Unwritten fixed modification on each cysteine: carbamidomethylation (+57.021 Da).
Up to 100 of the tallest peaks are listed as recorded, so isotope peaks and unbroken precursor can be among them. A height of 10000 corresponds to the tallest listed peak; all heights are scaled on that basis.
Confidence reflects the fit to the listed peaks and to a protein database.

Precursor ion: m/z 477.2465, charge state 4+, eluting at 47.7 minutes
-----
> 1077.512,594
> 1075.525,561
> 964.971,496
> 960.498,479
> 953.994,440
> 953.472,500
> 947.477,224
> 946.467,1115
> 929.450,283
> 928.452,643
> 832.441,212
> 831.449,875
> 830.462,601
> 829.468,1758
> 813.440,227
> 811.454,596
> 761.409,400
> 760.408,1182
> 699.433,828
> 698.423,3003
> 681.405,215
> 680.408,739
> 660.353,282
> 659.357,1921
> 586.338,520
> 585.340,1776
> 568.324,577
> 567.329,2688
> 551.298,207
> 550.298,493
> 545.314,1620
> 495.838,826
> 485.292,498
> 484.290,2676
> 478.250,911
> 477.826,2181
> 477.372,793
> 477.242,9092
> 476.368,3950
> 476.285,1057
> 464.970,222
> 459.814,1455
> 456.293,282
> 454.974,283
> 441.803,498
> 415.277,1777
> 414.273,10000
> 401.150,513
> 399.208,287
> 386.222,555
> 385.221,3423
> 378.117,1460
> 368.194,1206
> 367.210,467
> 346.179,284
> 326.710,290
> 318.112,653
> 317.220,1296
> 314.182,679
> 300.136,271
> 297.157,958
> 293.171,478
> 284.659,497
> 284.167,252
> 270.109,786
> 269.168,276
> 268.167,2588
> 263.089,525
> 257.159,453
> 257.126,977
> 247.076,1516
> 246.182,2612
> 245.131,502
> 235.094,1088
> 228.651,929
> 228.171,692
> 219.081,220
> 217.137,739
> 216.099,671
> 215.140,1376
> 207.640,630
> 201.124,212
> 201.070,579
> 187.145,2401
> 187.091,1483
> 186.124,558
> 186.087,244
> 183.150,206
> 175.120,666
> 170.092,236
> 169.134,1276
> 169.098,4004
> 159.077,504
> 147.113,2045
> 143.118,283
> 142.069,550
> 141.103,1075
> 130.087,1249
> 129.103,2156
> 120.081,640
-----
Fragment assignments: 129.103 y1-H2O; 130.087 y1-NH3; 147.113 y1; 169.098 b2-NH3; 186.087 int(GQ); 186.124 b2; 187.145 int(TL-CO); 201.124 int(VT); 207.640 y4²⁺; 215.140 int(TL); 216.099 int(TN); 217.137 int(LM-CO); 219.081 int(MD-CO); 228.171 y2-H2O; 235.094 int(MM-CO); 245.131 int(LM); 246.182 y2; 247.076 int(MD); 257.126 int(GQA); 263.089 int(MM); 268.167 int(PAV); 269.168 int(PAV) 13C; 284.167 b6-H2O²⁺; 284.659 b6-NH3²⁺; 293.171 b6²⁺; 297.157 b3-NH3; 300.136 int(MPA); 314.182 b3; 317.220 y3; 318.112 int(MDA); 346.179 int(TLM); 367.210 b4-H2O; 368.194 b4-NH3; 378.117 int(MMD); 385.221 b4; 386.222 b4 13C; 399.208 int(MPAV); 414.273 y4; 415.277 y4 13C; 456.293 a5; 484.290 b5; 485.292 b5 13C; 545.314 y5; 567.329 b6-H2O; 585.340 b6; 586.338 b6 13C; 659.357 y6; 680.408 b7-H2O; 698.423 b7; 760.408 y7; 761.409 y7 13C; 811.454 b8-H2O; 813.440 y8-H2O; 829.468 b8; 831.449 y8; 928.452 y9-H2O; 929.450 y9-H2O 13C; 946.467 y9; 947.477 y9 13C; 960.498 b9; 1075.525 b10; 1077.512 y10
Putative peptide: KGQAVTLMMDATNMPAVK
Confidence: 99%
Molecular formula: C80H140N22O25S3 | Calculated mass: 1904.9522 Da | Explained intensity: 68% | Backbone bonds with an ion: 16 of 17 | Neutral mass: 1904.957 Da | Order not shown by the fragments: K1-G2

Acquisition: Origin (species): Homo sapiens. Proteins were cut into peptides with trypsin. Fragmentation: HCD.